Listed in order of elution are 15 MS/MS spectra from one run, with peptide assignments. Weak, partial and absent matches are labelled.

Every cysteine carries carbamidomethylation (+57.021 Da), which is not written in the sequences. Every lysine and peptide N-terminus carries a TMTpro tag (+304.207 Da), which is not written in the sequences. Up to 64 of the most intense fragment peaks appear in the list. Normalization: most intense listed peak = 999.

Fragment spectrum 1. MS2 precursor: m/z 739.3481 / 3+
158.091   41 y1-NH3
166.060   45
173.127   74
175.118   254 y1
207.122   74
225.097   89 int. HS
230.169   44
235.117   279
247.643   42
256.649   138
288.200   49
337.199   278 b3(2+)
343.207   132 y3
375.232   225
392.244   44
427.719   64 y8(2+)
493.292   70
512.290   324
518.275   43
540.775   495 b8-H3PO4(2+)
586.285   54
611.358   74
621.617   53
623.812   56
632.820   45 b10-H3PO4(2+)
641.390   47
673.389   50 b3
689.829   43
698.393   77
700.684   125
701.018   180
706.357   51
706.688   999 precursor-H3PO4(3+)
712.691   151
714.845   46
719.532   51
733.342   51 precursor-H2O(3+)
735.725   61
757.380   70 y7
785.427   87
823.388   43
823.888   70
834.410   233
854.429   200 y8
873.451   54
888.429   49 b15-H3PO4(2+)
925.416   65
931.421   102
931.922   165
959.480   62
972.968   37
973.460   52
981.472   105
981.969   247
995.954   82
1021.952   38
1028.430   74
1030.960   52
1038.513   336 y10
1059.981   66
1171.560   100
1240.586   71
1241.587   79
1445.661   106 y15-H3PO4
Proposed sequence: RPDHSGGS[Phospho]PSPPTSEPAR 85% / something else 15%
Molecular formula: C83[13C]7H144N27[15N]2O34P
Error: -5.4 ppm
Protein match: Smad nuclear-interacting protein 1 (SNIP1, Q8TAD8)

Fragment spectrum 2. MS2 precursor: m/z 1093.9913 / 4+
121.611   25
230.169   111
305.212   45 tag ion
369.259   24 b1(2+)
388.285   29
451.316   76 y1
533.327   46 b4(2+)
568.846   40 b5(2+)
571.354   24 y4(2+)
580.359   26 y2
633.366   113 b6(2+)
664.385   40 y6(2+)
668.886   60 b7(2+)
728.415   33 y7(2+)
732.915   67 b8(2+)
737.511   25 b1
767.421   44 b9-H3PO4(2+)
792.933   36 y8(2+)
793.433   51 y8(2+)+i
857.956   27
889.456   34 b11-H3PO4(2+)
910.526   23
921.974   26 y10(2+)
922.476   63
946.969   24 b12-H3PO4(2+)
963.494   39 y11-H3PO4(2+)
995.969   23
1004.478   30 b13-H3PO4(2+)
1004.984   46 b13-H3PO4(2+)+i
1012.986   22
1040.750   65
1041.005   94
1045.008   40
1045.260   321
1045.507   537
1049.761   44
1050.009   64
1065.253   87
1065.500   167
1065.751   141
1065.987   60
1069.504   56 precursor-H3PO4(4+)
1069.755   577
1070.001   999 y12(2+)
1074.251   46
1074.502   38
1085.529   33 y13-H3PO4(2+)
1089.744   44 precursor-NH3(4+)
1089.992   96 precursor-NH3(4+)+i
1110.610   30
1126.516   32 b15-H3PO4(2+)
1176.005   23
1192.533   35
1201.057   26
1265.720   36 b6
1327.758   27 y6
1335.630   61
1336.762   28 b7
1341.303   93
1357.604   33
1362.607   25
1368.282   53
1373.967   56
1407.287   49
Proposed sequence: KAQEAEAQS[Phospho]EDDDEDT[Phospho]EEEQGEEKEK 99%
Molecular formula: C149[13C]28H284N36[15N]8O78P2
Error: -9.7 ppm
Protein match: Nucleolar MIF4G domain-containing protein 1 (NOM1, Q5C9Z4)

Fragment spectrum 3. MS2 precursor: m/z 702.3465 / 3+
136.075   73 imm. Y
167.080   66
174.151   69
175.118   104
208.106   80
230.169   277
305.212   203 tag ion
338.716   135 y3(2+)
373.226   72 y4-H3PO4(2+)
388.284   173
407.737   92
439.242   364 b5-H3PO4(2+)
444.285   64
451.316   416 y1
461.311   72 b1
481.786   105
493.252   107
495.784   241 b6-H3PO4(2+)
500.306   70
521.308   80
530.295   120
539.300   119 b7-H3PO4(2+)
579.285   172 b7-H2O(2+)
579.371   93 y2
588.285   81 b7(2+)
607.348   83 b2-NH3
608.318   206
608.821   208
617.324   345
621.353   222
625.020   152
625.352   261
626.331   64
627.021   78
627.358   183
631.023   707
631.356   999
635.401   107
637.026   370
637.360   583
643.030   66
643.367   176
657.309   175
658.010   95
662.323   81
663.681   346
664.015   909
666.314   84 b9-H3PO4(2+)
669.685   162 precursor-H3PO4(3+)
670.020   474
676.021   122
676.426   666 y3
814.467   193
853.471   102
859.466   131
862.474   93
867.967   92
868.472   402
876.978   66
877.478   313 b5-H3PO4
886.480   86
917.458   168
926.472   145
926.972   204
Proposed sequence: RYPSS[Phospho]ISSS[Phospho]PQK 85% / RYPS[Phospho]SISSS[Phospho]PQK 10%
Molecular formula: C73[13C]14H145N19[15N]4O32P2
Error: -3.6 ppm

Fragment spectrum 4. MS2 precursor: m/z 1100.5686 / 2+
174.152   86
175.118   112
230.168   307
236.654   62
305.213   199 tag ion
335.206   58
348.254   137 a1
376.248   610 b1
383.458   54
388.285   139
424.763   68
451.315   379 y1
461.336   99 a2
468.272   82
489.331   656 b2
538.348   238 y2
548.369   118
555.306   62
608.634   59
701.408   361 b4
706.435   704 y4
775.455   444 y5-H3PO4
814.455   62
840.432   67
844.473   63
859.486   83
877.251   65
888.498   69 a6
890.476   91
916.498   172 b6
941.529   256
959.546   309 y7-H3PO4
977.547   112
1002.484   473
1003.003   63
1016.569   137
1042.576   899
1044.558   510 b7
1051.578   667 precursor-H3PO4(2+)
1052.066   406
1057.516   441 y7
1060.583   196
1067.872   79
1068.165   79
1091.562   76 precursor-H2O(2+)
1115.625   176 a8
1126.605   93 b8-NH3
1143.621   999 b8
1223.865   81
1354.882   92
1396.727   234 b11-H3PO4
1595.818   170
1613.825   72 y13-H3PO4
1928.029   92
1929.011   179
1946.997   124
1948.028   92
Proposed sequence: ALPDSQQVPSS[Phospho]PASK 95%
Molecular formula: C80[13C]14H157N20[15N]4O33P
Error: -9.4 ppm
Protein match: Regulator of G-protein signaling 12 (RGS12, O14924)

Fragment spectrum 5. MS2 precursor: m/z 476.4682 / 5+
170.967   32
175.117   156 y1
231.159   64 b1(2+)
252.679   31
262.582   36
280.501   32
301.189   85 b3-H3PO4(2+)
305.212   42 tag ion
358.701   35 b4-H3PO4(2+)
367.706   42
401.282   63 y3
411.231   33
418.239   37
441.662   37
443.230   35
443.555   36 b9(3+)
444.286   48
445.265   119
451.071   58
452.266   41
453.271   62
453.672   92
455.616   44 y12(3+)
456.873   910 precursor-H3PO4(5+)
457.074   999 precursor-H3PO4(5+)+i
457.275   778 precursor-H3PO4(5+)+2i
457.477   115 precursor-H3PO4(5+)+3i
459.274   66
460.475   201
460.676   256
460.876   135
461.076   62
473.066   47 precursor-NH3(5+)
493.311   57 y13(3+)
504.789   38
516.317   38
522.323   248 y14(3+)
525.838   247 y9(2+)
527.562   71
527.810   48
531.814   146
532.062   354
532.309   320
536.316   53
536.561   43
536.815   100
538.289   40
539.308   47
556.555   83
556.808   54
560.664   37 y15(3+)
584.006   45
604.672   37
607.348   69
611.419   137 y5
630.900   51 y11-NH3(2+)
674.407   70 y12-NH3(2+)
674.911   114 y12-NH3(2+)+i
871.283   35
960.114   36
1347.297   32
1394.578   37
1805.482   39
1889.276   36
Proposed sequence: RAS[Phospho]DSLSARPSVRPLLLR 80% / RASDSLS[Phospho]ARPSVRPLLLR 10% / RASDS[Phospho]LSARPSVRPLLLR 10%
Protein match: Phospholipid-transporting ATPase IG (ATP11C, Q8NB49)

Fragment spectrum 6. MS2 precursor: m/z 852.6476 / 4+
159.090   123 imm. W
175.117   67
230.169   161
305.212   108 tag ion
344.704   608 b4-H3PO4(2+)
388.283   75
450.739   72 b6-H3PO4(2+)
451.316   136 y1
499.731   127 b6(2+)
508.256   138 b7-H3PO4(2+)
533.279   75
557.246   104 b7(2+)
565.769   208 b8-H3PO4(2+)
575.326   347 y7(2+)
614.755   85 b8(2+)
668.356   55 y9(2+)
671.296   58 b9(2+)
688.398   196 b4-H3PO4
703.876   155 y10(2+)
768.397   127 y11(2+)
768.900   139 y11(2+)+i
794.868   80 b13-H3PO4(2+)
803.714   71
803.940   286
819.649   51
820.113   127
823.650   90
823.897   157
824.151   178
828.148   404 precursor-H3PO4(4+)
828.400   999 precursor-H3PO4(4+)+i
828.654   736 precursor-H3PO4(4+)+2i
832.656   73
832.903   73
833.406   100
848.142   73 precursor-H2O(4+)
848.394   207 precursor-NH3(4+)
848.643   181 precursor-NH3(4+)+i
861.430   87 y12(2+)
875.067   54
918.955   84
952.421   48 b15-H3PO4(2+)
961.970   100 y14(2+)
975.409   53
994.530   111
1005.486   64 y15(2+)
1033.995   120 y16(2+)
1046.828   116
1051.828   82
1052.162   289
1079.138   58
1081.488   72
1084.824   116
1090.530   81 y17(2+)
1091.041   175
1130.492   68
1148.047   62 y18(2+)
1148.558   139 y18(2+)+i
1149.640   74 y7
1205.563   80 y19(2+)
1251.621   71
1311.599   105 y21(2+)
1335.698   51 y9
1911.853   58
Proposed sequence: RSAS[Phospho]PDDDLGSSNWEAADLGNEERK 95%
Molecular formula: C126[13C]14H222N37[15N]4O55P
Error: -9.1 ppm

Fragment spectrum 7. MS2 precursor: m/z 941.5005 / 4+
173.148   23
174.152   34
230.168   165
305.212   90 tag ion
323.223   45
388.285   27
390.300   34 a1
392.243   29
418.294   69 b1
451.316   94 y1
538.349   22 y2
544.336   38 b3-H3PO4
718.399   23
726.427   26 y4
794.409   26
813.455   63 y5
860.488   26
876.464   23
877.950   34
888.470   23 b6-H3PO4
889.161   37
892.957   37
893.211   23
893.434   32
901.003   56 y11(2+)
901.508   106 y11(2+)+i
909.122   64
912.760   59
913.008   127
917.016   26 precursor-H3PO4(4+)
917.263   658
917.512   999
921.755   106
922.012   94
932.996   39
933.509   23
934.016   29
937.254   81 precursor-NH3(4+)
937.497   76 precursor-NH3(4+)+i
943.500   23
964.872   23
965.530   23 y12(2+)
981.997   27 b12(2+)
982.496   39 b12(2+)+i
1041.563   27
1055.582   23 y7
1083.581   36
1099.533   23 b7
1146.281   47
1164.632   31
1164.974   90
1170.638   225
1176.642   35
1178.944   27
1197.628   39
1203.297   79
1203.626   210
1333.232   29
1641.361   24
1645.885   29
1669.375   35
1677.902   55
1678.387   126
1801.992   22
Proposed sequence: IGS[Phospho]TENISNTKEPSEKLESTSSK 75% / IGST[Phospho]ENISNTKEPSEKLESTSSK 10%
Protein match: E3 ubiquitin-protein ligase RBBP6 (RBBP6, Q7Z6E9)

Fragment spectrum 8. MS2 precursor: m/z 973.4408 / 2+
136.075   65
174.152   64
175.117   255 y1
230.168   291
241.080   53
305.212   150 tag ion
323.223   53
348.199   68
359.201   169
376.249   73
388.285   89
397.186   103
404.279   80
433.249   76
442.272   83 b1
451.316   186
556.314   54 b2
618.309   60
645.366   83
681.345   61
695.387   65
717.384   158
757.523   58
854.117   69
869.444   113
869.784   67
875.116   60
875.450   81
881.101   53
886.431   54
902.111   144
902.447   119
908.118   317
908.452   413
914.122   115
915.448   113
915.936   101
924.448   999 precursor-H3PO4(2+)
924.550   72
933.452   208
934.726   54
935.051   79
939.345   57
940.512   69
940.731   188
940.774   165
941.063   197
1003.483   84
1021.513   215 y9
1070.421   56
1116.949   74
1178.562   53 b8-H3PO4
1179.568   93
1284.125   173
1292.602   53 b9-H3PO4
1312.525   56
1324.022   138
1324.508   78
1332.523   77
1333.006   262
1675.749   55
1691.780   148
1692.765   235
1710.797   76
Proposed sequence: HNS[Phospho]SDGFFNNGPLR 45% / HNSS[Phospho]DGFFNNGPLR 40%

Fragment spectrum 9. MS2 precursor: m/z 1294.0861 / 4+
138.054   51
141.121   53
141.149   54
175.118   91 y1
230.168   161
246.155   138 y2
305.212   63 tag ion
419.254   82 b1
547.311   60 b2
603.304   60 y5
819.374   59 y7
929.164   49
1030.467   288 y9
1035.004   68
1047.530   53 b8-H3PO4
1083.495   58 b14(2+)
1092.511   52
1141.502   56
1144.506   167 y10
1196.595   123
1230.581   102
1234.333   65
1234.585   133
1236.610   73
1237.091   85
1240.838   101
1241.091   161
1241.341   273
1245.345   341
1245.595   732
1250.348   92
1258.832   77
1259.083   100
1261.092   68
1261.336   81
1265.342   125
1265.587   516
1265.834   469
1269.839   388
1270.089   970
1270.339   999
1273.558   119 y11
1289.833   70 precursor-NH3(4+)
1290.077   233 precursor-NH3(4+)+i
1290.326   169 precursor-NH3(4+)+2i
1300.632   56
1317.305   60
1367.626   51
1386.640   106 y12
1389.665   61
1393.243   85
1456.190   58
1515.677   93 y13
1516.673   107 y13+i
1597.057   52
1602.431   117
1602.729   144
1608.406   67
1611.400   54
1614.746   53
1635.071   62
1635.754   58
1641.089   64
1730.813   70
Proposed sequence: NQATS[Phospho]ATSEKDNDDDQS[Phospho]DKGTYTIELENPNSEEVEAR 20% / NQAT[Phospho]SATSEKDNDDDQS[Phospho]DKGTYTIELENPNSEEVEAR 15% / NQATS[Phospho]ATSEKDNDDDQSDKGTYT[Phospho]IELENPNSEEVEAR 5% / NQATS[Phospho]ATSEKDNDDDQSDKGT[Phospho]YTIELENPNSEEVEAR 5% / something else 55%

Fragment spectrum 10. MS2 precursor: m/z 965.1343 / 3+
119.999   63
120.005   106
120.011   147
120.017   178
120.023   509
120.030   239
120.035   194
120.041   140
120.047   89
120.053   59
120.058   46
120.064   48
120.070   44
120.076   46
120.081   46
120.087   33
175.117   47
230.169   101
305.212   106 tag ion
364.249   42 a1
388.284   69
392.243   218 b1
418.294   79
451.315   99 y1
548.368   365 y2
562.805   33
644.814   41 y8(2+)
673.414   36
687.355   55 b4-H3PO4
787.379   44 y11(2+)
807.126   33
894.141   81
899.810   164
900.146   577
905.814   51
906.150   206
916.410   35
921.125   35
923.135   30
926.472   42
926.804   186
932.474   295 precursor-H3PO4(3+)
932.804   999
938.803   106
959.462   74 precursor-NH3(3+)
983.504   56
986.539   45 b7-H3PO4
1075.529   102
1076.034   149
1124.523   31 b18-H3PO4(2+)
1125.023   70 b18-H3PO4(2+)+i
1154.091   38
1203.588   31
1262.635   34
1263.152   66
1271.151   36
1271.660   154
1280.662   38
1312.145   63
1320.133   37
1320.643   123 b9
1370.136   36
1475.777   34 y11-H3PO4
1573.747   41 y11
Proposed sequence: SPS[Phospho]EISVHVGIDDTSRNS[Phospho]PK 50% / SPSEIS[Phospho]VHVGIDDTSRNS[Phospho]PK 20% / SPS[Phospho]EISVHVGIDDTS[Phospho]RNSPK 5% / SPS[Phospho]EISVHVGIDDT[Phospho]SRNSPK 5% / something else 20%

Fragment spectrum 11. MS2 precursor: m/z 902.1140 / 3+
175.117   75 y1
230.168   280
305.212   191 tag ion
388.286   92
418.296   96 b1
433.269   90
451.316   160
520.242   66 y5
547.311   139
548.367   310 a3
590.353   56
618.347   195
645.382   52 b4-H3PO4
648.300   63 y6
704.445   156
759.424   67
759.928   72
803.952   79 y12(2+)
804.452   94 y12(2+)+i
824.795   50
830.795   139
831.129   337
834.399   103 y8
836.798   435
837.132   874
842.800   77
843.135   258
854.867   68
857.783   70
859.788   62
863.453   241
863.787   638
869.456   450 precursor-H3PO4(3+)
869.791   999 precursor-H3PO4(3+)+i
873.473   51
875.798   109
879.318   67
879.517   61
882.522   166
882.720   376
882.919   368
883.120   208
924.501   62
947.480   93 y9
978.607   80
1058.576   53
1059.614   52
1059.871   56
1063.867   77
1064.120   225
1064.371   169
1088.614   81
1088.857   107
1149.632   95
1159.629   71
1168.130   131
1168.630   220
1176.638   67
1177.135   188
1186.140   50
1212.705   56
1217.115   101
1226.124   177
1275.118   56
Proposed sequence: LTGS[Phospho]TSS[Phospho]LNKLSVQSSGNR 15% / LTGS[Phospho]TS[Phospho]SLNKLSVQSSGNR 15% / LTGS[Phospho]T[Phospho]SSLNKLSVQSSGNR 10% / LT[Phospho]GSTS[Phospho]SLNKLSVQSSGNR 10% / something else 50%

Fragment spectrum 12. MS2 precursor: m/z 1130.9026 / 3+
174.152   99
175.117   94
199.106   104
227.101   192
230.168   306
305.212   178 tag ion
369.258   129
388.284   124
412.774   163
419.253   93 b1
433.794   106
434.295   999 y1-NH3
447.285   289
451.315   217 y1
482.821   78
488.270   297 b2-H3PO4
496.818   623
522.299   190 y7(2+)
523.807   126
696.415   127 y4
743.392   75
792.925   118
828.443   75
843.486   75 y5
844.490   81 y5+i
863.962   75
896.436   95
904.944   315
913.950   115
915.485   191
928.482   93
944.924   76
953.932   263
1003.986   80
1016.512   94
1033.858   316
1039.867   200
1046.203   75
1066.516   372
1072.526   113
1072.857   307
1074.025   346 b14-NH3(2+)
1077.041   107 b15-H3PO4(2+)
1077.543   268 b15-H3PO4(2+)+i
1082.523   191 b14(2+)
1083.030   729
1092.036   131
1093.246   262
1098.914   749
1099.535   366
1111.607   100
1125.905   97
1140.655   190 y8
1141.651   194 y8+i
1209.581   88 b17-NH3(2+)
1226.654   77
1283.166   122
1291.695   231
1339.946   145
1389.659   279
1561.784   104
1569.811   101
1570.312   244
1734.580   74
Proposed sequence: NS[Phospho]ESESNKVAAETQSPSLFGSTK 50% / NSES[Phospho]ESNKVAAETQSPSLFGSTK 25% / NSESES[Phospho]NKVAAETQSPSLFGSTK 10% / NSESESNKVAAETQS[Phospho]PSLFGSTK 5%
Protein match: Nuclear pore complex protein Nup50 (NUP50, Q9UKX7)

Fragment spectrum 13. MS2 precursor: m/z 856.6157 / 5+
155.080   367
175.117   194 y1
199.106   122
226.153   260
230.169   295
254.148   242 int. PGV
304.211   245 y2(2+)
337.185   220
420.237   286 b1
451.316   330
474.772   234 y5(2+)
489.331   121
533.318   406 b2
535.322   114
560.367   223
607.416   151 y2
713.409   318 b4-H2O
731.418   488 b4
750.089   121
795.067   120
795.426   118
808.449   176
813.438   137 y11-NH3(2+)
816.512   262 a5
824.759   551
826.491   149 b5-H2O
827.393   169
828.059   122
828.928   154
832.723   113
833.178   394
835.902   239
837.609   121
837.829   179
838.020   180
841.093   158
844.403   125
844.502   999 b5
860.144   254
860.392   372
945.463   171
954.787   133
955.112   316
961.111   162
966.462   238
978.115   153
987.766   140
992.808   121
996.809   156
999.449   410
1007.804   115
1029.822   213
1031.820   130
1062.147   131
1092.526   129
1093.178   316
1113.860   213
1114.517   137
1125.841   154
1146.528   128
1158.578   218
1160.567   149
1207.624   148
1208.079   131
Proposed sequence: DLPTIPGVTS[Phospho]PSSDEPPM[Oxidation]EASQSHLRNSPEDKR 20% / DLPTIPGVTSPSSDEPPM[Oxidation]EASQSHLRNS[Phospho]PEDKR 15% / DLPTIPGVTSPSSDEPPM[Oxidation]EASQS[Phospho]HLRNSPEDKR 5% / DLPTIPGVTSPS[Phospho]SDEPPM[Oxidation]EASQSHLRNSPEDKR 5% / something else 55%

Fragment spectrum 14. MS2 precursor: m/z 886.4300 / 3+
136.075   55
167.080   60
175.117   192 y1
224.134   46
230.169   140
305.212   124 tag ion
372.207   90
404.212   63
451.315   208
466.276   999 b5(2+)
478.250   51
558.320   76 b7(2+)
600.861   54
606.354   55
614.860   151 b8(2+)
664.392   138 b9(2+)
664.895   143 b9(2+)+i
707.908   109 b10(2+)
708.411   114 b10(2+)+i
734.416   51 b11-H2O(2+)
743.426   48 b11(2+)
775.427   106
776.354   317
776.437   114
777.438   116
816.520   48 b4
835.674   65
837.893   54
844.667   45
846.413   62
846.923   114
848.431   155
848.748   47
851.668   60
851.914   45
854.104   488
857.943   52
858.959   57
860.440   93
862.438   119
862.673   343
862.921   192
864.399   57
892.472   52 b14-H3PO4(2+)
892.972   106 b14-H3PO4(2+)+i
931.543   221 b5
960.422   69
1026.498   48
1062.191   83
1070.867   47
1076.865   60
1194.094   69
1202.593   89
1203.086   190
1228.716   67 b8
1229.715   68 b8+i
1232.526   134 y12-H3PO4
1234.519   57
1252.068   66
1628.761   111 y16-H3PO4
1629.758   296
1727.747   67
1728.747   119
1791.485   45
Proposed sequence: LRELDPSLVSANDS[Phospho]PSGMQTR 99%
Molecular formula: C101[13C]7H183N30[15N]2O41PS
Error: -6.4 ppm
Protein match: Telomere-associated protein RIF1 (RIF1, Q5UIP0)

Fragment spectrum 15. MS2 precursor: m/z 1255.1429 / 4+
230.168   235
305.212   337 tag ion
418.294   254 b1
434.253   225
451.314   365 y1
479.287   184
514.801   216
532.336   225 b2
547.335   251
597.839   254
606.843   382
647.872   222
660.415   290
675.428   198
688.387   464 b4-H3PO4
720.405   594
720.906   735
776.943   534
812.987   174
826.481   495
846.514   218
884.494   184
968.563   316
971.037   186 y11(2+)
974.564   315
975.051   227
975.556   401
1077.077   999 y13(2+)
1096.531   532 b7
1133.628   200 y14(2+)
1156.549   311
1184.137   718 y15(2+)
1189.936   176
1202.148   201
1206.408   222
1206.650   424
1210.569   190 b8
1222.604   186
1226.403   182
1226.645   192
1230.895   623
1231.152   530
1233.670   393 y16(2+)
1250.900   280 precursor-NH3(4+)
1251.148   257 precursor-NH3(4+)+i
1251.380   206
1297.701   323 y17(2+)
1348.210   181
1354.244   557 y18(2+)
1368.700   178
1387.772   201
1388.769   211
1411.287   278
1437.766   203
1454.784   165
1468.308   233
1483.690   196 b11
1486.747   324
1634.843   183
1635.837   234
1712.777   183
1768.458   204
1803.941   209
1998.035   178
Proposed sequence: INSS[Phospho]PNVNTTASGVEDLNIIQVTIPDDDNERLSKVEK 70% / INS[Phospho]SPNVNTTASGVEDLNIIQVTIPDDDNERLSKVEK 20%
Protein match: General transcription factor II-I (GTF2I, P78347)

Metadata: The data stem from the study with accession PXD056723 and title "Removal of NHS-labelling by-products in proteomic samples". Organisms in this study: Homo sapiens and Bos taurus. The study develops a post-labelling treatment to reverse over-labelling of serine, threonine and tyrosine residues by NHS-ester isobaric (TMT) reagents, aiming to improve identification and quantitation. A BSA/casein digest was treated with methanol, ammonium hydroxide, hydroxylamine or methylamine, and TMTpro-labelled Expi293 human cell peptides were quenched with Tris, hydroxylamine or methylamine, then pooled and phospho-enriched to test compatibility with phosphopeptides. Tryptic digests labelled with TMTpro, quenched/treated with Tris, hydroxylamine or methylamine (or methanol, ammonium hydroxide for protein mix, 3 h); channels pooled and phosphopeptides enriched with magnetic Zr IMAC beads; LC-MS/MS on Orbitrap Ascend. Experimental condition: strain: Expi293; material: cell line tryptic peptides; treatment: pooled quench conditions; extract: phosphopeptide enriched (Zr IMAC); pooled channels: Tris, hydroxylamine, methylamine quench. The proteins were cleaved with trypsin. Recorded with HCD fragmentation (instrument: Orbitrap Ascend).